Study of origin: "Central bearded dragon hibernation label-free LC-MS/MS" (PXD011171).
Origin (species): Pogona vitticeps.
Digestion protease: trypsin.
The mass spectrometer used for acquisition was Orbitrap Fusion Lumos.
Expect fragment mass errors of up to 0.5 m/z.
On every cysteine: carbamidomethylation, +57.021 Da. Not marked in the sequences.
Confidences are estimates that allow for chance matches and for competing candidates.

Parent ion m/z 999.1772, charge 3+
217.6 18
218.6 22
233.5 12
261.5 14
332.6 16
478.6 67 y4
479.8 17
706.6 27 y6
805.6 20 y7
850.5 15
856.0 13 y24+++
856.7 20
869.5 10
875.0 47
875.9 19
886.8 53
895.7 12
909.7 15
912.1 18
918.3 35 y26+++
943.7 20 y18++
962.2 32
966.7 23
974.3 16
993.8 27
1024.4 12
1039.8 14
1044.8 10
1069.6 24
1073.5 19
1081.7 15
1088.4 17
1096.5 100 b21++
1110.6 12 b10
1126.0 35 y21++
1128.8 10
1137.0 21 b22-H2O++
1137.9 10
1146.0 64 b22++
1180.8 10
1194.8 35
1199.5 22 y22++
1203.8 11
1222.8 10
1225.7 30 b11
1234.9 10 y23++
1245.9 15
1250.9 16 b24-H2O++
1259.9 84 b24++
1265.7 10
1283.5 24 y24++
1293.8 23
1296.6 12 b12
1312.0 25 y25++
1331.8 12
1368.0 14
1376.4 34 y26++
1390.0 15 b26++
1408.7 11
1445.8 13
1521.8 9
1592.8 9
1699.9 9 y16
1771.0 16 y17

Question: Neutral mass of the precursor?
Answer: 2994.510 Da. Working: subtract the proton mass 1.00728 from the m/z, then multiply by 3.

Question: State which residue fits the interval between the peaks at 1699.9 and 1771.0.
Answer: Gap of 71.1 observed, consistent with residue mass 71.0 for alanine (A).

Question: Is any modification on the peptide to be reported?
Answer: No.

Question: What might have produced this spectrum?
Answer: {"IMEGPAFNHLDAPVVRVTGADVPMPYAK": "near certain, 99%"}

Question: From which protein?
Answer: Pyruvate dehydrogenase E1 component subunit beta (PDHB, A0A6J0TU79), residues 317 to 344.